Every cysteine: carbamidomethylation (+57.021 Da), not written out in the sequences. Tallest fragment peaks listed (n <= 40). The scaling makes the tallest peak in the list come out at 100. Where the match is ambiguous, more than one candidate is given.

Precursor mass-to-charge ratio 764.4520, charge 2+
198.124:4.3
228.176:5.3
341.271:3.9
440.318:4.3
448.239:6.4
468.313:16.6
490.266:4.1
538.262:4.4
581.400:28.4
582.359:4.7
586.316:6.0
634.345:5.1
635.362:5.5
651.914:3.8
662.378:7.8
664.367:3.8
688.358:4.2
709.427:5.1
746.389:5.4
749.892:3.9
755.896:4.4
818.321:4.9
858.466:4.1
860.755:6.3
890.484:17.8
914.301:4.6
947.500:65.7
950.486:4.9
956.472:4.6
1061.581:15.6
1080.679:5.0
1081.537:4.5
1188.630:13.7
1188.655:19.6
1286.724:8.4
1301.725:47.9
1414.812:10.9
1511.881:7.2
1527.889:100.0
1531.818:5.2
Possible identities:
- ILLQIGDIK[+86.0368]TAEK, probability 0.85
Mods: hydroxyisobutyrylation on K9; Bond coverage: 8 of 12; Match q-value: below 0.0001
Fragment assignments:
mz,ion
448.239,y4
468.313,b4
581.400,b5
582.359,b10-H2O^2
586.316,y10-NH3^2
662.378,y5
890.484,y7
947.500,y8
1080.679,b9
1188.655,y10
1301.725,y11
1414.812,y12
1527.889,precursor

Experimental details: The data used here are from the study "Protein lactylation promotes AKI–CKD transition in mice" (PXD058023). Species sampled: Mus musculus. Experimental condition: material: kidney. The peptides come from proteins digested with trypsin. Instrument: timsTOF Pro. Fragment peaks have been charge-reduced to 1+ wherever their charge could be determined.